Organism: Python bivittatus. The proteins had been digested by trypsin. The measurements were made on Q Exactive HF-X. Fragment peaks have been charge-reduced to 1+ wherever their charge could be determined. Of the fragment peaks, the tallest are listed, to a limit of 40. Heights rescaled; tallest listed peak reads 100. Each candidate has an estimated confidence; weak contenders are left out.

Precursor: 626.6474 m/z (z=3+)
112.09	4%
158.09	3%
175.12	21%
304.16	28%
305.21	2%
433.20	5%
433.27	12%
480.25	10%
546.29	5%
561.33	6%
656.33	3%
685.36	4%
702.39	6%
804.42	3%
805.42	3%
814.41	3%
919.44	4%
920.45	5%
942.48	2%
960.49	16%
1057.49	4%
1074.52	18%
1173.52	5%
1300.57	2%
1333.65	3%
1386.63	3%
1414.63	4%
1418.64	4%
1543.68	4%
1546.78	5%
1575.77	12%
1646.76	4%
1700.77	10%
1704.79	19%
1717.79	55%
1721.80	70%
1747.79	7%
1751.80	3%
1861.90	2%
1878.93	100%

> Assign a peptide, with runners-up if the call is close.
[TMTpro]-QQQDDQERIEER
Conf.: 0.99

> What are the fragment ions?
immonium R-NH3 112.09
y1-NH3+ 158.09
y1+ 175.12
y2+ 304.16
tag ion 305.21
y3+ 433.20
b1+ 433.27
y7++ 480.25
y4+ 546.29
b2+ 561.33
y5-NH3+ 685.36
y5+ 702.39
b4+ 804.42
b4+ M+1 805.42
y6-NH3+ 814.41
b5+ 919.44
y8-NH3+ 1057.49
y8+ 1074.52
y10-NH3+ 1300.57